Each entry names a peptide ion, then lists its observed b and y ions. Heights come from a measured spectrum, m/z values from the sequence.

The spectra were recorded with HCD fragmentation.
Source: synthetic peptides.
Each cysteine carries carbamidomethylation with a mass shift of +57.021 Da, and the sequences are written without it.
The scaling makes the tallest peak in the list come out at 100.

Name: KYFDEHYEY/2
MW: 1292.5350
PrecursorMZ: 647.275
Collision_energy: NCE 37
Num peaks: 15
182.081 51 y1
292.166 19 b2
410.685 36 b6²⁺
439.234 12 b3
474.187 5 y3
492.217 4 b7²⁺
554.261 24 b4
611.246 33 y4
683.304 46 b5
740.289 9 y5
820.362 100 b6
855.316 35 y6
983.426 7 b7
1002.384 19 y7
1165.447 5 y8

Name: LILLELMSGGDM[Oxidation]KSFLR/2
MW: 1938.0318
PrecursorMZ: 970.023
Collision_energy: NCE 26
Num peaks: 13
175.119 43 y1
227.175 76 b2
340.259 92 b3
582.386 71 b5
695.470 40 b6
797.434 41 y6
856.939 66 y15²⁺
969.482 35 y8
1026.504 52 y9
1113.536 100 y10
1244.576 81 y11
1357.660 56 y12
1486.703 31 y13

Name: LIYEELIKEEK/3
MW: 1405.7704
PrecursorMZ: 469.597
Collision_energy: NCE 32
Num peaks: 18
147.113 14 y1
227.175 24 b2
276.155 23 y2
380.234 3 y6²⁺
405.198 17 y3
444.755 12 y7²⁺
509.277 18 y8²⁺
519.281 1 b4
533.293 44 y4
590.808 100 y9²⁺
646.377 39 y5
647.350 21 y10²⁺
648.324 6 b5
759.461 36 y6
761.408 2 b6
888.504 76 y7
1017.546 42 y8
1180.610 7 y9

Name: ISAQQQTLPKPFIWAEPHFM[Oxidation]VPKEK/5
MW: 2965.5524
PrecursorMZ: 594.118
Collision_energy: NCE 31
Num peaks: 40
147.113 12 y1
201.123 29 b2
272.160 2 b3
276.155 7 y2
376.867 7 y9³⁺
400.219 16 b4
404.250 2 y3
447.741 4 y7²⁺
501.303 25 y4
505.587 5 y12³⁺
516.271 14 y8²⁺
528.278 12 b5
564.797 100 y9²⁺
596.838 2 b11²⁺
600.372 4 y5
624.655 15 y15³⁺
629.318 9 y10²⁺
656.336 10 b6
664.837 42 y11²⁺
667.354 6 y16³⁺
699.705 24 y17³⁺
737.399 9 y18³⁺
747.407 5 y6
757.384 10 b7
757.877 44 y12²⁺
771.082 12 y19³⁺
813.768 7 y20³⁺
814.419 16 y13²⁺
856.454 10 y21³⁺
870.468 5 b8
887.953 4 y14²⁺
894.475 13 y7
899.140 2 y22³⁺
936.479 41 y15²⁺
1000.527 3 y16²⁺
1031.534 2 y8
1049.053 7 y17²⁺
1128.587 12 y9
1257.630 3 y10
1328.667 2 y11

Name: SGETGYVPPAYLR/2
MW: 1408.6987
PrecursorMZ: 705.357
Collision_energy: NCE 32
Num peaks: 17
145.061 4 b2
175.119 4 y1
274.103 7 b3
288.203 2 y2
358.708 5 y6²⁺
375.151 3 b4
432.173 3 b5
451.266 1 y3
522.303 1 y4
595.236 6 b6
619.356 5 y5
694.304 3 b7
716.409 100 y6
815.477 22 y7
978.541 9 y8
1035.562 15 y9
1136.610 5 y10

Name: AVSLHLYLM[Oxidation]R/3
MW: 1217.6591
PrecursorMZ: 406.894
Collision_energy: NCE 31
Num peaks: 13
171.113 46 b2
175.119 17 y1
392.721 79 b7²⁺
424.726 100 y6²⁺
435.238 15 y3
449.263 7 b8²⁺
481.268 9 y7²⁺
524.784 37 y8²⁺
574.318 11 y9²⁺
598.302 59 y4
711.386 45 y5
784.435 25 b7
848.445 20 y6

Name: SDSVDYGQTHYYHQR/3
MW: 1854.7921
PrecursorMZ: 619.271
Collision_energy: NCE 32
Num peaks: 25
175.119 9 y1
203.066 42 b2
290.098 20 b3
303.178 9 y2
389.167 2 b4
440.236 14 y3
452.215 9 y6²⁺
502.738 9 y7²⁺
504.194 2 b5
566.768 5 y8²⁺
595.279 38 y9²⁺
603.300 20 y4
676.810 60 y10²⁺
708.789 1 b12²⁺
734.324 100 y11²⁺
766.363 26 y5
783.858 21 y12²⁺
827.374 42 y13²⁺
884.887 5 y14²⁺
903.422 20 y6
1004.470 16 y7
1132.528 2 y8
1189.550 7 y9
1352.613 2 y10
1467.640 1 y11

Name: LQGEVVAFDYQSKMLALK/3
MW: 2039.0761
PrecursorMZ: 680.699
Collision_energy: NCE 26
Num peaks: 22
147.113 5 y1
242.150 29 b2
260.197 2 y2
299.171 4 b3
428.214 2 b4
444.318 2 y4
527.282 2 b5
541.307 4 y9²⁺
598.821 4 y10²⁺
672.355 11 y11²⁺
707.874 20 y12²⁺
757.408 23 y13²⁺
790.486 4 y7
806.942 16 y14²⁺
871.463 6 y15²⁺
890.951 4 b16²⁺
899.974 100 y16²⁺
918.544 1 y8
1081.607 2 y9
1196.634 4 y10
1343.703 2 y11
1414.740 4 y12

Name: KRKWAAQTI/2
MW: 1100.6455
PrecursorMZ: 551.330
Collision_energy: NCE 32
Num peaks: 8
132.102 19 y1
233.150 53 y2
371.230 21 b6²⁺
435.259 92 b7²⁺
485.783 100 b8²⁺
670.415 22 b5
741.452 54 b6
869.510 69 b7

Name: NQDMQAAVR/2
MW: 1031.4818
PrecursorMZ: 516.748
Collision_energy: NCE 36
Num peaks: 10
175.119 35 y1
243.109 21 b2
274.187 13 y2
345.224 26 y3
358.136 12 b3
416.262 59 y4
544.320 46 y5
675.361 72 y6
790.388 100 y7
918.446 3 y8

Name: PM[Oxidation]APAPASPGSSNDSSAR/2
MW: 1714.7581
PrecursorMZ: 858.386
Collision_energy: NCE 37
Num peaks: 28
175.119 9 y1
245.095 100 b2
246.156 3 y2
316.133 56 b3
333.188 2 y3
413.185 7 b4
420.220 52 y4
484.222 14 b5
489.218 14 y10²⁺
532.734 7 y11²⁺
535.247 3 y5
616.779 14 y13²⁺
649.290 2 y6
652.297 6 y14²⁺
652.312 6 b7
700.824 4 y15²⁺
736.322 7 y7
739.344 2 b8
823.354 8 y8
880.375 7 y9
977.428 69 y10
1064.460 30 y11
1135.497 12 y12
1232.550 87 y13
1303.587 15 y14
1383.584 4 b15
1400.640 69 y15
1471.677 22 y16

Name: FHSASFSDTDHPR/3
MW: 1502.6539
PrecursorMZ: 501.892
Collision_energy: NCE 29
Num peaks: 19
175.119 25 y1
205.119 23 y3²⁺
272.172 50 y2
285.135 92 b2
313.156 11 y5²⁺
372.167 11 b3
409.231 32 y3
414.186 22 y7²⁺
487.720 21 y8²⁺
524.258 36 y4
530.236 16 b5
531.236 28 y9²⁺
566.755 20 y10²⁺
610.271 100 y11²⁺
625.305 34 y5
677.304 14 b6
740.332 27 y6
827.364 36 y7
1061.465 9 y9

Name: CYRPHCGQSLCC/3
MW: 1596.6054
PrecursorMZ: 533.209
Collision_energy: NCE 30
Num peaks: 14
179.048 100 y1
339.079 37 y2
437.676 5 b6²⁺
466.187 8 b7²⁺
480.202 11 b3
530.216 51 b8²⁺
573.732 94 b9²⁺
630.274 26 b10²⁺
710.289 15 b11²⁺
714.314 19 b5
874.345 6 b6
931.366 3 b7
1059.425 2 b8
1259.541 3 b10